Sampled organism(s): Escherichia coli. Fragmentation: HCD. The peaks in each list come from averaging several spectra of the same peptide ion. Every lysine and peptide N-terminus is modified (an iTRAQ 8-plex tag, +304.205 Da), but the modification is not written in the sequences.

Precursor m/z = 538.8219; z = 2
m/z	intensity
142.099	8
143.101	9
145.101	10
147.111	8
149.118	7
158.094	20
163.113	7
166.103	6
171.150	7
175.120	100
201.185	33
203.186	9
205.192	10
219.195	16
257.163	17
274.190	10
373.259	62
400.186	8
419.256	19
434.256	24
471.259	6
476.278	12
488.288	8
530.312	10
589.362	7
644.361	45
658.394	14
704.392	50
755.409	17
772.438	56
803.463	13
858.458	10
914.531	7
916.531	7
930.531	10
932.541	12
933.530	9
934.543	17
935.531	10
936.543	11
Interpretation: NGLDVVR - 0.99
Modifications: only the fixed ones
Elemental formula: C39[13C]7H81N14[15N]O14
Calculated monoisotopic mass: 1075.6293 Da
Intensity explained: 48%
Backbone bonds with an ion: 6 of 6
Taxon: Escherichia coli
Stretches of unproven order: none
Peak identities: y1-NH3 158.094 | y1 175.120 | y2-NH3 257.163 | y2 274.190 | y3 373.259 | b1 419.256 | y4-NH3 471.259 | b2 476.278 | y4 488.288 | p-NH3^2 530.312 | b3 589.362 | y6 658.394 | b4 704.392 | b5 803.463